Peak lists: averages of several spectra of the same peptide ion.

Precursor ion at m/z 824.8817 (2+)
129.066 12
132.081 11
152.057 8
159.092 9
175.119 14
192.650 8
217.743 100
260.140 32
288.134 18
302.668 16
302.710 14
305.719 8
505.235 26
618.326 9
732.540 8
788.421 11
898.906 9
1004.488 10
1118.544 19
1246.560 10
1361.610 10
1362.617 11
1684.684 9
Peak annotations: 175.119 is y1 | 505.235 is y5 | 618.326 is y6 | 788.421 is y8 | 1004.488 is y10 | 1118.544 is y11 | 1361.610 is y13 | 288.134 is b2 | 260.140 is a2 | 159.092 is W immonium | 1362.617 is y13 isotope
Candidates, best first:
* TWDQNN[Deamidated]TGLIGTGDR 85%
* TWDQN[Deamidated]NTGLIGTGDR 15%
Mods: deamidation on N6
Share of listed intensity explained: 44%
Residues whose order the peaks leave open: T1-W2, D3-Q4, N6-T7, G8-L9, G11-D14

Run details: This one is from Escherichia coli. The fragments were produced by HCD.